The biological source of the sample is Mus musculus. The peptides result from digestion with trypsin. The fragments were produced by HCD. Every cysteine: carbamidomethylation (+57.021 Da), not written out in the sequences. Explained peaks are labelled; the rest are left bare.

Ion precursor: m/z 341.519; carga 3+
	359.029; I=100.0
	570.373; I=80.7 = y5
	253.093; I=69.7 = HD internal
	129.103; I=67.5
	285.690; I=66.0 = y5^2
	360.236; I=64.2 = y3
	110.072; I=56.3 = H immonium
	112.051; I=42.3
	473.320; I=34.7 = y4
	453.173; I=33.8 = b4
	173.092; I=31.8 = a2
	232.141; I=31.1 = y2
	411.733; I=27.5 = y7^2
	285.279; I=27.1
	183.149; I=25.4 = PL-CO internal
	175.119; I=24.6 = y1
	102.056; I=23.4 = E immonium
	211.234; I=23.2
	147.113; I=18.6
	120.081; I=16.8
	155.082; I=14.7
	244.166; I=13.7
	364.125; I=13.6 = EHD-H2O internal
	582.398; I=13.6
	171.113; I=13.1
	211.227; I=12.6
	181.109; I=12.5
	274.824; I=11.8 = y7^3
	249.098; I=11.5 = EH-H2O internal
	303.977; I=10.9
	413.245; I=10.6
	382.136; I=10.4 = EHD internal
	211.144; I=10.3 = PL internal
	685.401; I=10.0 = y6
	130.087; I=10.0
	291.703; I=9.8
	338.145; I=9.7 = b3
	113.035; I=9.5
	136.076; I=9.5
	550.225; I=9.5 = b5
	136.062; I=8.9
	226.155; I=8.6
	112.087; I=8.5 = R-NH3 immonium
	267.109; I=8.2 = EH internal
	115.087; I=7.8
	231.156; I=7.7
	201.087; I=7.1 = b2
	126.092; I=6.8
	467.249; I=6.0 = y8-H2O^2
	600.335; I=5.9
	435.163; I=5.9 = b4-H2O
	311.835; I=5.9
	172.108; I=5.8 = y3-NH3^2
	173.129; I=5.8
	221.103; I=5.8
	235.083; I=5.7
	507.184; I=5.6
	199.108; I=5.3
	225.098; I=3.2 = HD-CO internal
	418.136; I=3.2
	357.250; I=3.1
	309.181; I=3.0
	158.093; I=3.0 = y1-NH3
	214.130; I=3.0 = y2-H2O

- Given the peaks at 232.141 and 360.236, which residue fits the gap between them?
  The residue matching the gap of 128.095 is lysine (K), residue mass 128.095.

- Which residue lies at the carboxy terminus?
  Arginine, symbol R.

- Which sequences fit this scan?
  AEHDPLKGR
Match probability: 99%